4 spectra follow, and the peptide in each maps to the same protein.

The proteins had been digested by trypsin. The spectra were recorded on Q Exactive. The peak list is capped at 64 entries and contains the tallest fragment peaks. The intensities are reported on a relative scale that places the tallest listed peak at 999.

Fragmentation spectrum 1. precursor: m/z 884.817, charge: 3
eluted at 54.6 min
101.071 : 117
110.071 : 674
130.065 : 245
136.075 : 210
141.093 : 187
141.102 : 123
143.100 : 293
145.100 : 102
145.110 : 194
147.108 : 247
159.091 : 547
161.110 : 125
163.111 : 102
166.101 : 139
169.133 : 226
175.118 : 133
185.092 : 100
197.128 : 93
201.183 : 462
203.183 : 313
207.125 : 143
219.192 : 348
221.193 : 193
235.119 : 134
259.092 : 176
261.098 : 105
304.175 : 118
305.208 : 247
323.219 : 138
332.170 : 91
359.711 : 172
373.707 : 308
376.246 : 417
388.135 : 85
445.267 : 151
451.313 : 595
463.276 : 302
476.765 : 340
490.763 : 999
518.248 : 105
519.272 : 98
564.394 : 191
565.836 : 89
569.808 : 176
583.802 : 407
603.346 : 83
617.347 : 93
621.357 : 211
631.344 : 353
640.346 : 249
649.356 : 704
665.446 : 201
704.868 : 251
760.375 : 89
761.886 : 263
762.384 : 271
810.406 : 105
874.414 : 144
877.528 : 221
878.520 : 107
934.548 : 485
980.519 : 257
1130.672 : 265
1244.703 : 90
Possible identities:
#1 [+304.2054]-ASWPPHWLENPVGPDTLK[+304.2054] (confidence 0.99)
Annotation:
101.071 : 117 ?
110.071 : 674 H immonium
130.065 : 245 ?
136.075 : 210 ?
141.093 : 187 ?
141.102 : 123 ?
143.100 : 293 ?
145.100 : 102 ?
145.110 : 194 ?
147.108 : 247 ?
159.091 : 547 W immonium
161.110 : 125 ?
163.111 : 102 ?
166.101 : 139 ?
169.133 : 226 internal PV-CO
175.118 : 133 ?
185.092 : 100 ?
197.128 : 93 internal PV
201.183 : 462 ?
203.183 : 313 ?
207.125 : 143 internal PH-CO
219.192 : 348 ?
221.193 : 193 ?
235.119 : 134 internal PH
259.092 : 176 ?
261.098 : 105 ?
304.175 : 118 ?
305.208 : 247 intact tag
323.219 : 138 ?
332.170 : 91 internal PPH
359.711 : 172 ?
373.707 : 308 ?
376.246 : 417 b1
388.135 : 85 ?
445.267 : 151 b2-H2O
451.313 : 595 y1
463.276 : 302 b2
476.765 : 340 ?
490.763 : 999 b6^2
518.248 : 105 internal WPPH
519.272 : 98 ?
564.394 : 191 y2
565.836 : 89 y8^2
569.808 : 176 ?
583.802 : 407 b7^2
603.346 : 83 ?
617.347 : 93 ?
621.357 : 211 a3
631.344 : 353 b3-H2O
640.346 : 249 b8^2
649.356 : 704 b3
665.446 : 201 y3
704.868 : 251 b9^2
760.375 : 89 internal PPHWLE
761.886 : 263 b10^2
762.384 : 271 b10^2 M+1
810.406 : 105 b11^2
874.414 : 144 ?
877.528 : 221 y5
878.520 : 107 ?
934.548 : 485 y6
980.519 : 257 b6
1130.672 : 265 y8
1244.703 : 90 y9

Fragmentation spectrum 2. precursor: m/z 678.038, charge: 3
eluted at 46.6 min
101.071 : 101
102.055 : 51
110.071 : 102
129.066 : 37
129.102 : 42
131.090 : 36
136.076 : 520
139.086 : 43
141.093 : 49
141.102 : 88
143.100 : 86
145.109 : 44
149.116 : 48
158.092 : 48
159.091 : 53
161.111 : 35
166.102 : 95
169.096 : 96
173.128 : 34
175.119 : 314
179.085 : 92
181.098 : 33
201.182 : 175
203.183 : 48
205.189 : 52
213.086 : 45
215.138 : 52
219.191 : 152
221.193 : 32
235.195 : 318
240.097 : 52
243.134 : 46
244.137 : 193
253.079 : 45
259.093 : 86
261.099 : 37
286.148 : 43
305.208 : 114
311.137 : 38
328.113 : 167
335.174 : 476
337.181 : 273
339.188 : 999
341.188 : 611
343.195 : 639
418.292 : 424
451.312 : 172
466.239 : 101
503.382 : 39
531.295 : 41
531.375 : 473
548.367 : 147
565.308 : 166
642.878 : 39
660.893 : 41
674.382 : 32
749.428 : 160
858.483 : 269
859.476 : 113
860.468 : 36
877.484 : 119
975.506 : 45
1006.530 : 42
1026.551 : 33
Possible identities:
#1 [+304.2054]-LIPDDPAEQALVYQR (confidence 0.99)
Annotation:
101.071 : 101 Q immonium
102.055 : 51 E immonium
110.071 : 102 ?
129.066 : 37 ?
129.102 : 42 ?
131.090 : 36 ?
136.076 : 520 Y immonium
139.086 : 43 ?
141.093 : 49 ?
141.102 : 88 ?
143.100 : 86 ?
145.109 : 44 ?
149.116 : 48 ?
158.092 : 48 y1-NH3
159.091 : 53 ?
161.111 : 35 ?
166.102 : 95 ?
169.096 : 96 ?
173.128 : 34 ?
175.119 : 314 y1
179.085 : 92 ?
181.098 : 33 ?
201.182 : 175 ?
203.183 : 48 ?
205.189 : 52 ?
213.086 : 45 ?
215.138 : 52 ?
219.191 : 152 ?
221.193 : 32 ?
235.195 : 318 ?
240.097 : 52 ?
243.134 : 46 ?
244.137 : 193 ?
253.079 : 45 ?
259.093 : 86 ?
261.099 : 37 ?
286.148 : 43 y2-NH3
305.208 : 114 intact tag
311.137 : 38 ?
328.113 : 167 internal PDD
335.174 : 476 ?
337.181 : 273 ?
339.188 : 999 ?
341.188 : 611 ?
343.195 : 639 ?
418.292 : 424 b1
451.312 : 172 ?
466.239 : 101 y3
503.382 : 39 a2
531.295 : 41 ?
531.375 : 473 b2
548.367 : 147 ?
565.308 : 166 y4
642.878 : 39 ?
660.893 : 41 ?
674.382 : 32 ?
749.428 : 160 y6
858.483 : 269 b5
859.476 : 113 ?
860.468 : 36 y7-NH3
877.484 : 119 y7
975.506 : 45 ?
1006.530 : 42 y8
1026.551 : 33 ?

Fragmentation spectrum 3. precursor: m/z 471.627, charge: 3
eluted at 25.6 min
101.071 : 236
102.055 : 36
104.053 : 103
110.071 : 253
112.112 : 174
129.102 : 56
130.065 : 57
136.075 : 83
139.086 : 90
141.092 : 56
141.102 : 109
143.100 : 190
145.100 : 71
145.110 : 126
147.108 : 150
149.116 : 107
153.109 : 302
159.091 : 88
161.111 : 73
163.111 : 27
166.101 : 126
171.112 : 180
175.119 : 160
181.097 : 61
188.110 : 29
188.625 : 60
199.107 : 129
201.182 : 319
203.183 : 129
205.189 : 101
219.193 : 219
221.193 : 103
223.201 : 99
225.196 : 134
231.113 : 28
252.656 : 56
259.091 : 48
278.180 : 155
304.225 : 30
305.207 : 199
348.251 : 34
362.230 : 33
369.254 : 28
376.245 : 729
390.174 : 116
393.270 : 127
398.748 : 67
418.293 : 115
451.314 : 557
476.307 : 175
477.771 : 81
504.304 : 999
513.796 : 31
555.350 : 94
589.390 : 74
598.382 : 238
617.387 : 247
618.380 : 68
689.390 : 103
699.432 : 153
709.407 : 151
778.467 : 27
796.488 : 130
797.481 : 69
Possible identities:
#1 [+304.2054]-AQLPTFK[+304.2054] (confidence 0.99)
Annotation:
101.071 : 236 Q immonium
102.055 : 36 ?
104.053 : 103 ?
110.071 : 253 ?
112.112 : 174 ?
129.102 : 56 ?
130.065 : 57 ?
136.075 : 83 ?
139.086 : 90 ?
141.092 : 56 ?
141.102 : 109 ?
143.100 : 190 ?
145.100 : 71 ?
145.110 : 126 ?
147.108 : 150 ?
149.116 : 107 ?
153.109 : 302 ?
159.091 : 88 ?
161.111 : 73 ?
163.111 : 27 ?
166.101 : 126 ?
171.112 : 180 ?
175.119 : 160 ?
181.097 : 61 ?
188.110 : 29 ?
188.625 : 60 ?
199.107 : 129 ?
201.182 : 319 ?
203.183 : 129 ?
205.189 : 101 ?
219.193 : 219 ?
221.193 : 103 ?
223.201 : 99 ?
225.196 : 134 ?
231.113 : 28 ?
252.656 : 56 ?
259.091 : 48 ?
278.180 : 155 ?
304.225 : 30 ?
305.207 : 199 ?
348.251 : 34 a1
362.230 : 33 ?
369.254 : 28 ?
376.245 : 729 b1
390.174 : 116 ?
393.270 : 127 ?
398.748 : 67 y4^2
418.293 : 115 ?
451.314 : 557 y1
476.307 : 175 a2
477.771 : 81 ?
504.304 : 999 b2
513.796 : 31 ?
555.350 : 94 ?
589.390 : 74 a3
598.382 : 238 y2
617.387 : 247 b3
618.380 : 68 ?
689.390 : 103 ?
699.432 : 153 y3
709.407 : 151 ?
778.467 : 27 y4-H2O
796.488 : 130 y4
797.481 : 69 b5-H2O

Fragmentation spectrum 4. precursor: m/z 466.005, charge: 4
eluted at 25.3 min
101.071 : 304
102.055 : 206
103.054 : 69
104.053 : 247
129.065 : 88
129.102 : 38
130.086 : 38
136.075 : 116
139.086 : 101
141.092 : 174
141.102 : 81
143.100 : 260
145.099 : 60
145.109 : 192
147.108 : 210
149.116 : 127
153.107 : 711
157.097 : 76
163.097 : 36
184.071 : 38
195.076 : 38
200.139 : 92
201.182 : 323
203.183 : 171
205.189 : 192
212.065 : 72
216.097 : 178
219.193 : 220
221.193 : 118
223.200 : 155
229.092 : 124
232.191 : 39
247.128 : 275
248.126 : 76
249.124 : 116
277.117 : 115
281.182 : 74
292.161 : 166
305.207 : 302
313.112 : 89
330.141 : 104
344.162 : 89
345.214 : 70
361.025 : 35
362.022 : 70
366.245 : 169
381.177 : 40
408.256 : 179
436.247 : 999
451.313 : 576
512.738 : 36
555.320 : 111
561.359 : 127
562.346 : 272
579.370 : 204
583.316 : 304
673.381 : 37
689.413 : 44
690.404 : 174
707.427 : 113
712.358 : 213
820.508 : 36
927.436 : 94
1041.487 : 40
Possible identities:
#1 [+304.2054]-MFETNNLQQK[+304.2054] (confidence 0.99)
Annotation:
101.071 : 304 Q immonium
102.055 : 206 E immonium
103.054 : 69 ?
104.053 : 247 M immonium
129.065 : 88 ?
129.102 : 38 ?
130.086 : 38 ?
136.075 : 116 ?
139.086 : 101 ?
141.092 : 174 ?
141.102 : 81 ?
143.100 : 260 ?
145.099 : 60 ?
145.109 : 192 ?
147.108 : 210 ?
149.116 : 127 ?
153.107 : 711 ?
157.097 : 76 ?
163.097 : 36 ?
184.071 : 38 ?
195.076 : 38 ?
200.139 : 92 ?
201.182 : 323 ?
203.183 : 171 ?
205.189 : 192 ?
212.065 : 72 ?
216.097 : 178 ?
219.193 : 220 ?
221.193 : 118 ?
223.200 : 155 ?
229.092 : 124 ?
232.191 : 39 ?
247.128 : 275 ?
248.126 : 76 ?
249.124 : 116 ?
277.117 : 115 ?
281.182 : 74 ?
292.161 : 166 ?
305.207 : 302 intact tag
313.112 : 89 ?
330.141 : 104 ?
344.162 : 89 ?
345.214 : 70 ?
361.025 : 35 ?
362.022 : 70 ?
366.245 : 169 ?
381.177 : 40 ?
408.256 : 179 a1
436.247 : 999 b1
451.313 : 576 y1
512.738 : 36 ?
555.320 : 111 a2
561.359 : 127 y2-H2O
562.346 : 272 y2-NH3
579.370 : 204 y2
583.316 : 304 b2
673.381 : 37 ?
689.413 : 44 y3-H2O
690.404 : 174 y3-NH3
707.427 : 113 y3
712.358 : 213 b3
820.508 : 36 y4
927.436 : 94 b5
1041.487 : 40 b6

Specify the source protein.
Glutathione S-transferase (A7XZW3).

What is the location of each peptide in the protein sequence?
AQLPTFK (55-61), LIPDDPAEQALVYQR (88-102), MFETNNLQQK (103-112), ASWPPHWLENPVGPDTLK (207-224).

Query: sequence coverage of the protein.
The peptides cover 50 of the 226 residues, i.e. 22%.